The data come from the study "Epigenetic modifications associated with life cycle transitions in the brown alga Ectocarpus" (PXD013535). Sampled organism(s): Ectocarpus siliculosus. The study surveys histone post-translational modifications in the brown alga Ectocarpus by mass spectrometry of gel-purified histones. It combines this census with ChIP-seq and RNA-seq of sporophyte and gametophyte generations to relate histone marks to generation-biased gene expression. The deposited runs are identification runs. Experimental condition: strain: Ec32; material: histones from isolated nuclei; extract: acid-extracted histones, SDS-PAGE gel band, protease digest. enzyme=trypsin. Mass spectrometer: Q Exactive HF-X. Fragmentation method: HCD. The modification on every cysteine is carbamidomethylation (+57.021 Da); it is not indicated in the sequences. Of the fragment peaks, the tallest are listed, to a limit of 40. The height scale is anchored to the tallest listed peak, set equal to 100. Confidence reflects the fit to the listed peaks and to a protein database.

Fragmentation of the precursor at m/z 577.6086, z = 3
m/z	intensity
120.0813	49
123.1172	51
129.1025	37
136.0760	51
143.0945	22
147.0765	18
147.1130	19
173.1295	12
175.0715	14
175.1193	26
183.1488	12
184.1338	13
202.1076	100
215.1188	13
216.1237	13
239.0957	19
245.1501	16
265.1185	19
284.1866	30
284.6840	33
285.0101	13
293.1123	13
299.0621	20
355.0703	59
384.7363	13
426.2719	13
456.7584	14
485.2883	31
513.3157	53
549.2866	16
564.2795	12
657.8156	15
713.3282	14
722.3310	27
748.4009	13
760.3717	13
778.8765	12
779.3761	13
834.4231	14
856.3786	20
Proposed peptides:
  SSIEDVEHALDDVSSK, very likely, 90%
Modifications: none
Theoretical neutral mass: 1729.8006 Da
Error: +1.9 ppm
Source protein: RRM domain-containing protein (Esi_0003_0226, D7FW49)
Protein positions: 117-132
Residues the ladder does not order: D5-H8, A9-S15
Fragment ions:
120.0813	49	unassigned
123.1172	51	unassigned
129.1025	37	y1-H2O
136.0760	51	unassigned
143.0945	22	unassigned
147.0765	18	a2
147.1130	19	y1
173.1295	12	unassigned
175.0715	14	b2
175.1193	26	unassigned
183.1488	12	unassigned
184.1338	13	unassigned
202.1076	100	unassigned
215.1188	13	unassigned
216.1237	13	unassigned
239.0957	19	unassigned
245.1501	16	unassigned
265.1185	19	unassigned
284.1866	30	unassigned
284.6840	33	unassigned
285.0101	13	unassigned
293.1123	13	unassigned
299.0621	20	unassigned
355.0703	59	unassigned
384.7363	13	unassigned
426.2719	13	unassigned
456.7584	14	unassigned
485.2883	31	unassigned
513.3157	53	unassigned
549.2866	16	unassigned
564.2795	12	unassigned
657.8156	15	y12++
713.3282	14	y13-H2O++
722.3310	27	y13++
748.4009	13	unassigned
760.3717	13	unassigned
778.8765	12	y14++
779.3761	13	y14++ isotope
834.4231	14	y8
856.3786	20	unassigned